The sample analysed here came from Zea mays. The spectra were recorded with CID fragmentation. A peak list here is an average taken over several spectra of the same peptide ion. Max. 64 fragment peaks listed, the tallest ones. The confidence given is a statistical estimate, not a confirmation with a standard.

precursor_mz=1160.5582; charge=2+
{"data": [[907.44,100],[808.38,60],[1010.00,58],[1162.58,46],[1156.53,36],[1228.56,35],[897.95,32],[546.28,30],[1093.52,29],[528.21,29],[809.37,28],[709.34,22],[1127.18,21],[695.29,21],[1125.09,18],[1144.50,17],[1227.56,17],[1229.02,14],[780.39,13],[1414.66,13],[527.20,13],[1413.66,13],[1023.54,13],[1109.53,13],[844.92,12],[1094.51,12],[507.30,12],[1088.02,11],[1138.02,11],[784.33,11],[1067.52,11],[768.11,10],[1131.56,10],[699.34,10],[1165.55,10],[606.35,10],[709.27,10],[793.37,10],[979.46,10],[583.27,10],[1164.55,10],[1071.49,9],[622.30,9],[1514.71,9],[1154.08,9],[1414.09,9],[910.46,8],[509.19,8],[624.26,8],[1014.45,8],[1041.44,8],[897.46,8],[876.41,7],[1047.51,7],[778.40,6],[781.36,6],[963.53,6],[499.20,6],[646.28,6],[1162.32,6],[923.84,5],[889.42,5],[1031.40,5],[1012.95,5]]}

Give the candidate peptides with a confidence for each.
DADPQPAIVWASSSSVYGLNDK
Confidence: firm, 99%

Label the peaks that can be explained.
y5 546.28, y6 709.34, y11 1156.53, y12 1227.56, y13 1413.66, y17++ 897.46, y19++ 1010.00, y20++ 1067.52, b5 527.20, b6 624.26, b7 695.29, b8 808.38, b9 907.44, b10 1093.52, b11 1164.55, y21-NH3++ 1094.51, b5-H2O 509.19, b9-H2O 889.42, a8 780.39, internal PQPAIV 606.35, b8 isotope 809.37, b11 isotope 1165.55, y13 isotope 1414.66

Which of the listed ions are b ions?
b5, b6, b7, b8, b9, b10 and b11.

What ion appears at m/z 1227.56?
Identity of m/z 1227.56: y12 - the last 12 residues (ASSSSVYGLNDK), charge 1+.

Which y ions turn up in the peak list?
y5, y6, y11, y12, y13, y17, y19 and y20.